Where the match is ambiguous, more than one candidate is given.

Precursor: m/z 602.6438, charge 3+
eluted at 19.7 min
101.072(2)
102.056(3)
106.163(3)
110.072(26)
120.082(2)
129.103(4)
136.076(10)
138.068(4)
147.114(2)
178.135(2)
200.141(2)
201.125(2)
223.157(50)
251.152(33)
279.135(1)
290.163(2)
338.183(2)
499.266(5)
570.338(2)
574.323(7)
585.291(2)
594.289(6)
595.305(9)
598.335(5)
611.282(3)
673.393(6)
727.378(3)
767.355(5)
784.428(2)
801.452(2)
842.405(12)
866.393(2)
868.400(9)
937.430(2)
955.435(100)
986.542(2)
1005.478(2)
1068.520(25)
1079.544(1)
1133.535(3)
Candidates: {"RVENVEDYQVGQEIK": "99%"}
Formula: C77H124N22O28
Theoretical neutral mass: 1804.8955 Da
Precursor mass error: +7.8 ppm
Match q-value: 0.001
Termini: one end was not made by the enzyme
Order taken from the database: R1-N4, G11-I14
Ion assignments: 101.072 = imm Q | 102.056 = imm E | 120.082 = b2-NH3²⁺ | 129.103 = y1-H2O | 136.076 = imm Y | 147.114 = y1 | 499.266 = b4 | 570.338 = a5 | 574.323 = y5 | 598.335 = b5 | 673.393 = y6 | 727.378 = b6 | 767.355 = y13-NH3²⁺ | 784.428 = y7-NH3 | 801.452 = y7 | 842.405 = b7 | 1005.478 = b8 | 1079.544 = y9 | 1133.535 = b9

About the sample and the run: The sample comes from Desulfofundulus sp. TPOSR. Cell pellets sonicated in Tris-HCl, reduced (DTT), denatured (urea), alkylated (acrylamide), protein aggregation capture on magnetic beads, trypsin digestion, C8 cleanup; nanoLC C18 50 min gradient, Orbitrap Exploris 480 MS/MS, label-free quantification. Conditions of this sample: strain: TPOSR (DSM 110707); genome: GCF_011393055.1; material: cells; treatment: methanol (20 mM) as electron donor; time: mid-exponential phase. Protease: trypsin. For these measurements the instrument was Orbitrap Exploris 480 and fragmentation was done by HCD.